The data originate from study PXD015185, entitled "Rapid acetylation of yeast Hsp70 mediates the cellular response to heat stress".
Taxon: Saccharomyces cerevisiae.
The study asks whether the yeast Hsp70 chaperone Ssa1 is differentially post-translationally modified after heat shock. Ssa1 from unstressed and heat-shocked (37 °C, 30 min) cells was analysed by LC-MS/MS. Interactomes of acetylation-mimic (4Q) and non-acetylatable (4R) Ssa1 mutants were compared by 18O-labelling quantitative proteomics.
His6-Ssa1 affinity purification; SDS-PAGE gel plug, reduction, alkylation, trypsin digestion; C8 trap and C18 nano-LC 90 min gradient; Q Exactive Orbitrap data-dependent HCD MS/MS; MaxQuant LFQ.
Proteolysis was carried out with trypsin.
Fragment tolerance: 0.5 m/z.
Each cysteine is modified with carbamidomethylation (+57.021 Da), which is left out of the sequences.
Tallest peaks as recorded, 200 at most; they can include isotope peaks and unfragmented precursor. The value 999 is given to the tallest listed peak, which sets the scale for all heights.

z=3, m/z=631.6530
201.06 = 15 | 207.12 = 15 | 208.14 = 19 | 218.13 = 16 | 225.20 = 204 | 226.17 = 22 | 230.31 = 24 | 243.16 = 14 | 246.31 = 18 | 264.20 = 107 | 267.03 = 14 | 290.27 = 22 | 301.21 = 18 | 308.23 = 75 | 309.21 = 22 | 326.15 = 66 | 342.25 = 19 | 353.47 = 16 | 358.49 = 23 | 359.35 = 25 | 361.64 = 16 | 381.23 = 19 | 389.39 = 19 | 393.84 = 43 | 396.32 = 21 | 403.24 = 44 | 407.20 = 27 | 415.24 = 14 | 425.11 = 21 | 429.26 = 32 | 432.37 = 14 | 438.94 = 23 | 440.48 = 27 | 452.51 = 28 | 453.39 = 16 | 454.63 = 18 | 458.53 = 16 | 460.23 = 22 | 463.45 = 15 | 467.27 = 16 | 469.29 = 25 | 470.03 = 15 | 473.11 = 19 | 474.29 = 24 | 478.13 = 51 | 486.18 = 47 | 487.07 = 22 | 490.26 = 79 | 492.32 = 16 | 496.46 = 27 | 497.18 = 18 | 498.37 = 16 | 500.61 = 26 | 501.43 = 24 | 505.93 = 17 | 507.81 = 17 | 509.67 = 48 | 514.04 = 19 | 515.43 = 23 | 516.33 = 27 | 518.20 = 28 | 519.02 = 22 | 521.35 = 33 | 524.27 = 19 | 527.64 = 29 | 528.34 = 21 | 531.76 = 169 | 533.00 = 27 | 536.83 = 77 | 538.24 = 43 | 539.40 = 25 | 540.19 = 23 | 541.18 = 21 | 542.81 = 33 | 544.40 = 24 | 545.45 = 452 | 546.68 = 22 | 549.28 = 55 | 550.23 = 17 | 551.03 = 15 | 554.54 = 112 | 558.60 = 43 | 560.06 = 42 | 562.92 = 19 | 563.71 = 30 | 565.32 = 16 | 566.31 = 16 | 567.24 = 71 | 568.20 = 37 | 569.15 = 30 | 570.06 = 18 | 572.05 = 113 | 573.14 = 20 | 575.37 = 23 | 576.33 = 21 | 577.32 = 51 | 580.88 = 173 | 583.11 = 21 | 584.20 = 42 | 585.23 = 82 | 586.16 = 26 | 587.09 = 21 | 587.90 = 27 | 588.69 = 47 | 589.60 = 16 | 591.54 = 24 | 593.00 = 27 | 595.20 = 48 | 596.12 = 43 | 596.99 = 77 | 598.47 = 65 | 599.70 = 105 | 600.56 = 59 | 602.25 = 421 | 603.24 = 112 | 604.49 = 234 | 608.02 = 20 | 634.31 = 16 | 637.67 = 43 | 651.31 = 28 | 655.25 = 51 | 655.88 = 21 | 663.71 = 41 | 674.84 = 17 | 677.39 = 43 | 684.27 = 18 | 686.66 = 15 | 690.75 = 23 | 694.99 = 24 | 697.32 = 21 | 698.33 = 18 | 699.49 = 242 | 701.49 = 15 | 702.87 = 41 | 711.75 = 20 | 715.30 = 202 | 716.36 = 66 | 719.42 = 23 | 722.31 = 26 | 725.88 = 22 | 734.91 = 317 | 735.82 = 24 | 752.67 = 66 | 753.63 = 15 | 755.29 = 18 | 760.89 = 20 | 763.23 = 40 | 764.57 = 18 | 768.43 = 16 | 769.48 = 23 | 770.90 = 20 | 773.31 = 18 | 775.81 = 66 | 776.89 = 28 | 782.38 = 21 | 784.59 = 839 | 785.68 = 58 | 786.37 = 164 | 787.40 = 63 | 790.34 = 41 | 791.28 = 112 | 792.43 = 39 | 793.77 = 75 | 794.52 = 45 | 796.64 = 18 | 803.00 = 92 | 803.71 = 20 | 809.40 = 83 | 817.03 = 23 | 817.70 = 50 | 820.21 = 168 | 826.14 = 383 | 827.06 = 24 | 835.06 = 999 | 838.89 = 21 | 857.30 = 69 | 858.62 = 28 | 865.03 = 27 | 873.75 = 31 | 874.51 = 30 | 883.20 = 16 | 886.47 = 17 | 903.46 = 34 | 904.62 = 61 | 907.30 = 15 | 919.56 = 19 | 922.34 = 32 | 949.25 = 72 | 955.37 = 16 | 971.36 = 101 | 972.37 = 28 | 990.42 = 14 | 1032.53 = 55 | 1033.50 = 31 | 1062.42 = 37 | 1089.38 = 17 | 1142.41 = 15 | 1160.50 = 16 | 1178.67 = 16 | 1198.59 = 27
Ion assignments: 835.06 (y17^2+), 784.59 (y16^2+), 545.45 (b12-18^2+ or y4), 602.25 (y5), 826.14 (y17-18^2+), 734.91 (y15^2+), 699.49 (y14^2+), 225.20 (b2), 715.30 (y6), 580.88 (b13-18^2+), 786.37 (y7), 791.28 (b9-18), 603.24 (y5 M+1), 554.54 (b12^2+), 599.70 (y12^2+), 971.36 (y9), 809.40 (b9), 585.23 (y5-17), 567.24 (b6), 326.15 (b3), 716.36 (y6 M+1), 787.40 (y7 M+1), 792.43 (b9-18 M+1), 972.37 (y9 M+1), 1198.59 (y12), 586.16 (y5-17 M+1), 425.11 (b4)
Candidate: SHTVAAQGGINAALGNM[+15.9949]HK
Probability: 0.99
Other contenders: none in contention
Formula: C78H129N27O26S
Calculated monoisotopic mass: 1891.9323 Da
Error: +2.6 ppm
From protein: Succinate dehydrogenase [ubiquinone] flavoprotein subunit, mitochondrial (SDH1, Q00711)
Location: 89-107
Protein's organism: Saccharomyces cerevisiae
Order taken from the database: S1-H2, N11-A12, G15-K19